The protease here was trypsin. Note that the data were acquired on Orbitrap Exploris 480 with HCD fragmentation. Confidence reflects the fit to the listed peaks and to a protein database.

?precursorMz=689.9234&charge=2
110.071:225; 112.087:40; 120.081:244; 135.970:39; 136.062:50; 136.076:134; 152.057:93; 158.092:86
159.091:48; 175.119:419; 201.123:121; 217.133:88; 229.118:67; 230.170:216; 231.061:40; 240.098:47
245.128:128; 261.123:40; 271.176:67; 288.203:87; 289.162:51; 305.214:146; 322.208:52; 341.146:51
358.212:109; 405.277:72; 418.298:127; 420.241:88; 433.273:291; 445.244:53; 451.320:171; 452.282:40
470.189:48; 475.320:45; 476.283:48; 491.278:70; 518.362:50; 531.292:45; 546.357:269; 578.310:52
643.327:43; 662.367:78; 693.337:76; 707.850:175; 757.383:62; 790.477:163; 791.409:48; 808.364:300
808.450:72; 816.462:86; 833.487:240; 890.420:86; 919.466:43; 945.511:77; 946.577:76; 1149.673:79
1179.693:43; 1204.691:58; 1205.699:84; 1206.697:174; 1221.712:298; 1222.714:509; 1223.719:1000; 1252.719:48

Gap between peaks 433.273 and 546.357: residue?
The observed gap, 113.084, agrees with the residue mass of leucine or isoleucine (L/I), 113.084.

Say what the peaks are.
y1+ +R (175.119); y2+ +L (288.203); y4+ +ST (476.283); y7+ +PFL (833.487); y8+ +L (946.577); b1+ +[TMTpro]-Q (433.273); b2+ +L (546.357); b4+ +PF (790.477); y1-NH3+ (158.092); y2-NH3+ (271.176); y7-NH3+ (816.462); a1+ (405.277); a2+ (518.362); int LPF (358.212); int PFLS (445.244); imm R-NH3 (112.087); imm F (120.081); tag ion (305.214)

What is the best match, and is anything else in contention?
[TMTpro]-QLPFLSTLR
Confidence: 99%

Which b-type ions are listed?
b1, b2 and b4.

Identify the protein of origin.
Spermatogenesis-associated protein 20 (SPATA20, Q8TB22), residues 746 to 754.